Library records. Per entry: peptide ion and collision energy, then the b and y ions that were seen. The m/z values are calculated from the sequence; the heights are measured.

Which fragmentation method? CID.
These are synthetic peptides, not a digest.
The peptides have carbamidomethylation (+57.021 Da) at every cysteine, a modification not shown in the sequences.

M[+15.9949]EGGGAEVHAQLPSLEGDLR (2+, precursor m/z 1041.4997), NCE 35
- [334.107, 2] "b3"
- [391.128, 2] "b4"
- [403.230, 3] "y3"
- [448.150, 14] "b5"
- [460.251, 80] "y4"
- [478.201, 2] "b10^2"
- [519.187, 16] "b6"
- [542.230, 4] "b11^2"
- [564.306, 6] "y10^2"
- [589.294, 40] "y5"
- [647.298, 5] "b13^2"
- [648.229, 46] "b7"
- [668.354, 25] "y12^2"
- [702.378, 37] "y6"
- [717.889, 16] "y13^2"
- [747.298, 64] "b8"
- [747.356, 64] "b15^2"
- [782.410, 23] "y14^2"
- [789.410, 85] "y7"
- [811.878, 9] "b16^2"
- [874.950, 76] "y17^2"
- [884.357, 152] "b9"
- [886.463, 1000] "y8"
- [903.461, 360] "y18^2"
- [954.444, 5] "b19^2"
- [955.394, 165] "b10"
- [999.547, 373] "y9"
- [1083.452, 183] "b11"
- [1127.605, 235] "y10"
- [1196.536, 538] "b12"
- [1198.643, 446] "y11"
- [1293.589, 38] "b13"
- [1335.702, 500] "y12"
- [1380.621, 15] "b14"
- [1434.770, 209] "y13"
- [1493.705, 42] "b15"
- [1563.812, 67] "y14"
- [1622.748, 93] "b16"
- [1634.850, 10] "y15"
- [1679.769, 4] "b17"
- [1691.871, 2] "y16"
- [1748.893, 15] "y17"
- [1794.796, 296] "b18"
- [1805.914, 6] "y18"
- [1907.880, 19] "b19"
- [1934.957, 9] "y19"

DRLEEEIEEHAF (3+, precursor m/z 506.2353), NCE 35
- [166.086, 142] "y1"
- [193.113, 2] "b3^2"
- [237.123, 24] "y2"
- [252.116, 17] "y4^2"
- [257.635, 7] "b4^2"
- [272.135, 17] "b2"
- [316.637, 126] "y5^2"
- [322.156, 54] "b5^2"
- [373.179, 364] "y6^2"
- [374.182, 210] "y3"
- [385.219, 43] "b3"
- [386.677, 228] "b6^2"
- [437.701, 55] "y7^2"
- [443.219, 700] "b7^2"
- [514.262, 106] "b4"
- [566.743, 22] "y9^2"
- [572.262, 89] "b9^2"
- [623.285, 43] "y10^2"
- [632.267, 1000] "y5"
- [640.791, 178] "b10^2"
- [643.305, 160] "b5"
- [676.310, 787] "b11^2"
- [701.336, 22] "y11^2"
- [745.352, 197] "y6"
- [772.347, 621] "b6"
- [874.394, 19] "y7"
- [885.431, 99] "b7"
- [1003.437, 2] "y8"
- [1014.474, 2] "b8"

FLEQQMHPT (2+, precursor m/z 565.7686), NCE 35
- [217.118, 91] "y2"
- [243.112, 32] "y4^2"
- [261.160, 264] "b2"
- [307.142, 26] "y5^2"
- [354.177, 168] "y3"
- [371.171, 18] "y6^2"
- [390.202, 95] "b3"
- [435.692, 94] "y7^2"
- [457.713, 25] "b7^2"
- [485.218, 185] "y4"
- [492.234, 267] "y8^2"
- [506.239, 1000] "b8^2"
- [518.261, 94] "b4"
- [613.276, 181] "y5"
- [646.320, 98] "b5"
- [741.335, 221] "y6"
- [777.360, 119] "b6"
- [870.377, 671] "y7"
- [914.419, 121] "b7"
- [983.461, 28] "y8"
- [1011.472, 136] "b8"

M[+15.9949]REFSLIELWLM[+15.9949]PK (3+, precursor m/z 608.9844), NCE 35
- [196.104, 34] "y3^2"
- [217.097, 34] "b3^2"
- [244.166, 155] "y2"
- [304.144, 23] "b2"
- [334.147, 13] "b5^2"
- [345.686, 39] "y5^2"
- [390.689, 22] "b6^2"
- [391.201, 694] "y3"
- [402.228, 126] "y6^2"
- [433.186, 48] "b3"
- [447.231, 177] "b7^2"
- [466.749, 47] "y7^2"
- [504.285, 435] "y4"
- [511.752, 403] "b8^2"
- [523.291, 57] "y8^2"
- [568.294, 572] "b9^2"
- [579.833, 161] "y9^2"
- [623.349, 7] "y10^2"
- [661.334, 664] "b10^2"
- [667.287, 28] "b5"
- [690.364, 526] "y5"
- [696.883, 19] "y11^2"
- [717.876, 1000] "b11^2"
- [761.405, 22] "y12^2"
- [780.371, 139] "b6"
- [791.394, 616] "b12^2"
- [803.448, 146] "y6"
- [839.455, 29] "y13^2"
- [893.455, 68] "b7"
- [932.491, 132] "y7"
- [1022.498, 128] "b8"
- [1045.575, 9] "y8"
- [1135.582, 67] "b9"
- [1158.659, 2] "y9"
- [1321.661, 13] "b10"

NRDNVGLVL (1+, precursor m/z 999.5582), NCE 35
- [344.254, 5] "y3"
- [386.178, 491] "b3"
- [500.221, 194] "b4"
- [500.344, 194] "y5"
- [599.290, 97] "b5"
- [614.387, 4] "y6"
- [656.311, 147] "b6"
- [769.395, 386] "b7"
- [868.464, 1000] "b8"
- [885.515, 219] "y8"

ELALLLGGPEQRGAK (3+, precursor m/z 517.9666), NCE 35
- [216.140, 3] "y4^2"
- [218.150, 1] "y2"
- [243.134, 19] "b2"
- [275.171, 1] "y3"
- [280.169, 1] "y5^2"
- [314.171, 6] "b3"
- [344.690, 1] "y6^2"
- [393.217, 16] "y7^2"
- [421.728, 136] "y8^2"
- [427.255, 13] "b4"
- [431.272, 2] "y4"
- [450.238, 831] "y9^2"
- [506.780, 780] "y10^2"
- [540.339, 6] "b5"
- [559.331, 1] "y5"
- [563.322, 1000] "y11^2"
- [619.864, 111] "y12^2"
- [639.364, 2] "b12^2"
- [653.423, 14] "b6"
- [655.383, 228] "y13^2"
- [667.875, 12] "b13^2"
- [688.374, 4] "y6"
- [710.445, 5] "b7"
- [711.925, 5] "y14^2"
- [864.519, 1] "b9"

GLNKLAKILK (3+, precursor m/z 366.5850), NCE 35
- [147.113, 60] "y1"
- [171.113, 75] "b2"
- [187.144, 8] "y3^2"
- [207.129, 1] "b4^2"
- [251.192, 23] "y4^2"
- [260.197, 51] "y2"
- [263.671, 1] "b5^2"
- [285.156, 53] "b3"
- [286.710, 29] "y5^2"
- [299.190, 2] "b6^2"
- [343.252, 29] "y6^2"
- [373.281, 75] "y3"
- [407.300, 60] "y7^2"
- [413.251, 15] "b4"
- [419.779, 67] "b8^2"
- [464.321, 1000] "y8^2"
- [476.321, 90] "b9^2"
- [501.376, 51] "y4"
- [520.863, 24] "y9^2"
- [526.335, 45] "b5"
- [572.413, 71] "y5"
- [597.372, 54] "b6"
- [685.497, 78] "y6"
- [725.467, 17] "b7"
- [813.592, 1] "y7"
- [838.551, 6] "b8"
- [951.635, 1] "b9"

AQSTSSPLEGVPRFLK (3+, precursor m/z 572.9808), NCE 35
- [200.103, 82] "b2"
- [204.136, 13] "y3^2"
- [260.197, 6] "y2"
- [282.187, 2] "y4^2"
- [287.135, 15] "b3"
- [380.247, 2] "y6^2"
- [388.183, 10] "b4"
- [407.265, 8] "y3"
- [408.758, 10] "y7^2"
- [473.279, 8] "y8^2"
- [475.215, 34] "b5"
- [529.821, 25] "y9^2"
- [578.348, 7] "y10^2"
- [621.864, 90] "y11^2"
- [659.299, 20] "b7"
- [660.419, 17] "y5"
- [665.380, 105] "y12^2"
- [715.904, 195] "y13^2"
- [729.373, 27] "b14^2"
- [759.420, 1000] "y14^2"
- [759.488, 1000] "y6"
- [772.384, 12] "b8"
- [785.915, 23] "b15^2"
- [816.509, 8] "y7"
- [823.449, 7] "y15^2"
- [901.426, 7] "b9"
- [945.552, 4] "y8"
- [958.448, 7] "b10"
- [1057.516, 1] "b11"
- [1058.636, 1] "y9"
- [1155.688, 1] "y10"
- [1329.753, 1] "y12"

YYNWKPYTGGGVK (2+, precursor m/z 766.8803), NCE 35
- [246.181, 4] "y2"
- [303.203, 11] "y3"
- [327.134, 80] "b2"
- [341.182, 3] "y7^2"
- [360.224, 18] "y4"
- [389.708, 9] "y8^2"
- [417.246, 32] "y5"
- [441.177, 186] "b3"
- [453.756, 7] "y9^2"
- [508.237, 15] "b7^2"
- [518.293, 45] "y6"
- [587.272, 10] "b9^2"
- [603.817, 287] "y11^2"
- [627.256, 123] "b4"
- [644.293, 13] "b11^2"
- [681.357, 55] "y7"
- [685.349, 70] "y12^2"
- [755.351, 56] "b5"
- [778.409, 1000] "y8"
- [852.404, 6] "b6"
- [906.504, 312] "y9"
- [1015.467, 14] "b7"
- [1092.584, 123] "y10"
- [1116.515, 21] "b8"
- [1173.536, 4] "b9"
- [1206.627, 79] "y11"
- [1230.558, 11] "b10"
- [1287.579, 10] "b11"
- [1369.690, 6] "y12"
- [1386.648, 43] "b12"

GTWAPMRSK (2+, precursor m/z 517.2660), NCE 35
- [147.113, 13] "y1"
- [159.076, 116] "b2"
- [234.145, 22] "y2"
- [261.147, 11] "y4^2"
- [309.673, 82] "y5^2"
- [345.156, 146] "b3"
- [345.192, 146] "y6^2"
- [390.246, 20] "y3"
- [400.697, 7] "b7^2"
- [416.193, 96] "b4"
- [438.231, 333] "y7^2"
- [444.213, 18] "b8^2"
- [488.755, 221] "y8^2"
- [521.286, 10] "y4"
- [618.339, 1000] "y5"
- [644.286, 10] "b6"
- [689.376, 282] "y6"
- [800.387, 25] "b7"
- [875.456, 40] "y7"
- [887.419, 111] "b8"
- [976.503, 3] "y8"

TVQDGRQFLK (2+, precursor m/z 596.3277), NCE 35
- [201.123, 116] "b2"
- [260.197, 138] "y2"
- [329.169, 65] "b6^2"
- [329.182, 65] "b3"
- [346.216, 88] "y5^2"
- [374.727, 165] "y6^2"
- [393.199, 45] "b7^2"
- [407.265, 78] "y3"
- [432.240, 30] "y7^2"
- [444.209, 159] "b4"
- [466.733, 94] "b8^2"
- [496.270, 1000] "y8^2"
- [523.275, 152] "b9^2"
- [535.324, 93] "y4"
- [545.804, 346] "y9^2"
- [657.331, 101] "b6"
- [691.425, 52] "y5"
- [748.446, 680] "y6"
- [785.390, 127] "b7"
- [863.473, 416] "y7"
- [932.458, 419] "b8"
- [991.532, 443] "y8"
- [1045.542, 906] "b9"
- [1090.600, 4] "y9"

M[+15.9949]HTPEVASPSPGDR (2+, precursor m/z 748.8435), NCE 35
- [285.102, 194] "b2"
- [386.149, 252] "b3"
- [435.195, 3] "b8^2"
- [443.225, 3] "y9^2"
- [444.220, 46] "y4"
- [483.202, 2] "b4"
- [527.237, 4] "b10^2"
- [531.252, 13] "y5"
- [604.274, 2] "b12^2"
- [606.796, 17] "y12^2"
- [612.245, 25] "b5"
- [628.305, 120] "y6"
- [675.326, 17] "y13^2"
- [711.313, 67] "b6"
- [715.337, 127] "y7"
- [782.350, 61] "b7"
- [786.374, 148] "y8"
- [869.382, 42] "b8"
- [885.442, 47] "y9"
- [1014.485, 14] "y10"
- [1053.467, 34] "b10"
- [1111.538, 1000] "y11"
- [1207.541, 1] "b12"
- [1212.585, 251] "y12"
- [1322.568, 50] "b13"
- [1349.644, 11] "y13"

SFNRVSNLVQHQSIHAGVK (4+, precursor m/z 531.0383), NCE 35
- [171.104, 11] "y5^3"
- [235.108, 118] "b2"
- [237.810, 3] "y7^3"
- [246.181, 26] "y2"
- [253.130, 37] "b4^2"
- [256.153, 42] "y5^2"
- [280.496, 26] "y8^3"
- [303.203, 83] "y3"
- [326.182, 11] "y9^3"
- [346.180, 58] "b6^2"
- [349.151, 11] "b3"
- [356.211, 22] "y7^2"
- [368.868, 38] "y10^3"
- [374.240, 120] "y4"
- [401.891, 86] "y11^3"
- [403.201, 112] "b7^2"
- [420.240, 56] "y8^2"
- [428.227, 56] "b11^3"
- [439.586, 164] "y12^3"
- [459.743, 364] "b8^2"
- [470.913, 71] "b12^3"
- [477.600, 171] "y13^3"
- [488.770, 364] "y9^2"
- [499.923, 146] "b13^3"
- [505.252, 170] "b4"
- [506.611, 209] "y14^3"
- [509.277, 354] "b9^2"
- [511.299, 318] "y5"
- [539.634, 19] "y15^3"
- [552.799, 264] "y10^2"
- [573.307, 63] "b10^2"
- [583.304, 88] "b15^3"
- [591.667, 101] "y16^3"
- [602.333, 1000] "y11^2"
- [604.320, 154] "b5"
- [624.383, 473] "y6"
- [625.991, 208] "b17^3"
- [641.836, 223] "b11^2"
- [658.875, 640] "y12^2"
- [659.013, 640] "b18^3"
- [678.705, 229] "y18^3"
- [691.352, 84] "b6"
- [705.865, 49] "b12^2"
- [711.415, 124] "y7"
- [715.897, 387] "y13^2"
- [749.381, 73] "b13^2"
- [759.413, 251] "y14^2"
- [805.395, 167] "b7"
- [808.947, 30] "y15^2"
- [839.473, 81] "y8"
- [886.998, 4] "y16^2"
- [909.972, 12] "b16^2"
- [918.479, 172] "b8"
- [938.482, 4] "b17^2"
- [976.532, 31] "y9"
- [1017.548, 26] "b9"
- [1017.553, 26] "y18^2"
- [1104.591, 2] "y10"
- [1145.606, 10] "b10"
- [1203.659, 3] "y11"

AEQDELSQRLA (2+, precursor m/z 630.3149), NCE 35
- [201.087, 25] "b2"
- [203.139, 34] "y2"
- [329.146, 23] "b3"
- [359.240, 223] "y3"
- [444.173, 14] "b4"
- [466.246, 14] "y8^2"
- [487.299, 172] "y4"
- [529.249, 359] "b9^2"
- [530.275, 219] "y9^2"
- [573.215, 196] "b5"
- [574.331, 489] "y5"
- [585.791, 1000] "b10^2"
- [686.299, 170] "b6"
- [687.415, 294] "y6"
- [773.331, 129] "b7"
- [816.457, 28] "y7"
- [901.390, 124] "b8"
- [931.484, 78] "y8"
- [1057.491, 93] "b9"
- [1059.543, 120] "y9"
- [1170.575, 9] "b10"